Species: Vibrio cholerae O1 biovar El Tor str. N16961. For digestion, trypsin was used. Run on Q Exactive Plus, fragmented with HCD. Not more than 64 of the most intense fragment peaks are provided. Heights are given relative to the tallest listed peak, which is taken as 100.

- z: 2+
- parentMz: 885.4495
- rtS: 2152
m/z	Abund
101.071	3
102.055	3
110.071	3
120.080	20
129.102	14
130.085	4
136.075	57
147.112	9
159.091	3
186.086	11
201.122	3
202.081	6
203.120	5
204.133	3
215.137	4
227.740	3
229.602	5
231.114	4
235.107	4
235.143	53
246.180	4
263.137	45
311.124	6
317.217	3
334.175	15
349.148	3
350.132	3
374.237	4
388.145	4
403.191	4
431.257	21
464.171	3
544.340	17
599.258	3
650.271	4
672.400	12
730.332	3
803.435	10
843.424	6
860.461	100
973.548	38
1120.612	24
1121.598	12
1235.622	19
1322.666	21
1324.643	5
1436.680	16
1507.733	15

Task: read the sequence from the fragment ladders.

The precursor ion (m/z 885.4495, charge 2+) has a neutral mass of 1768.884 Da.

Take water plus a proton (19.018) as the start and read the y series from the C-terminus:
y1 147.112: +128.094 = K
y2 246.180: +99.068 = V
y3 317.217: +71.037 = A
y4 374.237: +57.020 = G
y5 431.257: +57.020 = G
y6 544.340: +113.083 = L/I
y7 672.400: +128.060 = Q
y8 803.435: +131.035 = M
y9 860.461: +57.026 = G
y10 973.548: +113.087 = L/I
y11 1120.612: +147.064 = F
y12 1235.622: +115.010 = D
y13 1322.666: +87.044 = S
y15 1507.733: +185.067 = a gap, perhaps A + N, or G + Q
What is left from the last y ion to MH+: 262.16 = an unresolved gap

Starting from a proton (1.007), the b series reads from the N-terminus:
b2 263.137: +262.130 = a gap, perhaps V + Y
b3 334.175: +71.038 = A
b ion 650.271: +316.096 = an unresolved gap

Between the cleavages of b 334.175 and y 1322.666, by the precursor mass: 114.06 = N

Sequence with mass gaps: <262.130>ANSDFLGMQLGGAVK. L stands for leucine or isoleucine, which have the same mass.

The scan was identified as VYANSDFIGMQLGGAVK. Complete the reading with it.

VY weighs 262.132, for the gap of 262.130.
The peptide's calculated mass is 1768.882 Da.

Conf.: secure
Annotated peaks: y1 at 147.11 | y2 at 246.18 | y3 at 317.22 | y4 at 374.24 | y5 at 431.26 | y6 at 544.34 | y7 at 672.40 | y8 at 803.44 | y9 at 860.46 | y10 at 973.55 | y11 at 1120.61 | y12 at 1235.62 | y13 at 1322.67 | y15 at 1507.73 | b2 at 263.14 | b3 at 334.18 | b6 at 650.27 | y1-18 at 129.10 | y1-17 at 130.09 | y9-17 at 843.42 | a2 at 235.14 | int(AN) at 186.09 | int(NS) at 202.08 | int(YA) at 235.11 | int(YAN) at 349.15 | int(SDF) at 350.13 | int(ANSD) at 388.15 | int(NSDF) at 464.17 | imm(Q) at 101.07 | imm(F) at 120.08 | imm(Y) at 136.08